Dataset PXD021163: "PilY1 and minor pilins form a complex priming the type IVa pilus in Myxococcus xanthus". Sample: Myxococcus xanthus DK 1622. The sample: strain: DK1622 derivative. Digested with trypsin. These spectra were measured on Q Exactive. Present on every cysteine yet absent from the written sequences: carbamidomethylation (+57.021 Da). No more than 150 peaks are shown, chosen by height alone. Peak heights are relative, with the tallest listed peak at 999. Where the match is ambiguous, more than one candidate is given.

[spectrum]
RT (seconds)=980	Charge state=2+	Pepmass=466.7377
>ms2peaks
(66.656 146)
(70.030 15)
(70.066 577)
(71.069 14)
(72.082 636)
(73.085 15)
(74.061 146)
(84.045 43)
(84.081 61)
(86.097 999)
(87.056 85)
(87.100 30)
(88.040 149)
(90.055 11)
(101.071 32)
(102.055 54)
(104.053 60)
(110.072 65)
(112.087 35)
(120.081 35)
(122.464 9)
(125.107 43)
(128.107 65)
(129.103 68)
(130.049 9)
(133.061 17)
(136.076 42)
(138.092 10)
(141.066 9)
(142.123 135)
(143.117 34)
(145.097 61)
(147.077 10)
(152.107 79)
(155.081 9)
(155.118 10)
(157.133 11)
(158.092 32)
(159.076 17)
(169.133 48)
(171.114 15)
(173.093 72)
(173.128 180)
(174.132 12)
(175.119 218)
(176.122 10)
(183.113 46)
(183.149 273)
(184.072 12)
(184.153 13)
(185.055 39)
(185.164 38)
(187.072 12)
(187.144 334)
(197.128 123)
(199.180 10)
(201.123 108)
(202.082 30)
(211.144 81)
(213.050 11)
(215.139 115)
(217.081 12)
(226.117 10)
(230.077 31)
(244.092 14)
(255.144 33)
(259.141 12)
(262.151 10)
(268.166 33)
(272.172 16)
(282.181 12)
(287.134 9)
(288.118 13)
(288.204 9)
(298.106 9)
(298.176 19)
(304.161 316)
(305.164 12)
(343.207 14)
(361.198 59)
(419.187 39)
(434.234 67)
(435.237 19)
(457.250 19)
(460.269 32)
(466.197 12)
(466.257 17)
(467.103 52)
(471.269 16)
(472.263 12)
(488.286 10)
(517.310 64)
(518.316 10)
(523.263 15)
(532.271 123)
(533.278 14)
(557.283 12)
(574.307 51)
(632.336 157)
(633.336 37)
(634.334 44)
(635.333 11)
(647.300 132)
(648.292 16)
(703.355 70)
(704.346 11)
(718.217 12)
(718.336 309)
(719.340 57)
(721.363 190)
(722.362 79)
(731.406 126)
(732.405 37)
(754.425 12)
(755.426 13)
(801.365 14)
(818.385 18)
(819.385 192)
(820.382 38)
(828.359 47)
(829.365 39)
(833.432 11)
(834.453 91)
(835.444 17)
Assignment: LTADLDER
Confidence: 0.99
PTMs: none
Precursor mass error: -0.2 ppm
Source protein: Na+/H+ antiporter (MXAN_5112, Q1D257)
Taxon: Myxococcus xanthus
Observed mass: 931.461 Da
Fragment ions:
mz,ion
74.061,imm(T)
84.045,imm(E-H2O)
86.097,imm(L/I)
87.100,imm(L/I) M+1
88.040,imm(D)
102.055,imm(E)
112.087,imm(R-NH3)
158.092,y1-NH3
175.119,y1
176.122,y1 M+1
187.144,a2
197.128,b2-H2O
215.139,b2
268.166,b3-H2O
287.134,y2-NH3
288.118,TAD internal
304.161,y2
305.164,y2 M+1
419.187,y3
532.271,y4
533.278,y4 M+1
647.300,y5
718.336,y6
719.340,y6 M+1
801.365,y7-H2O
819.385,y7
820.382,y7 M+1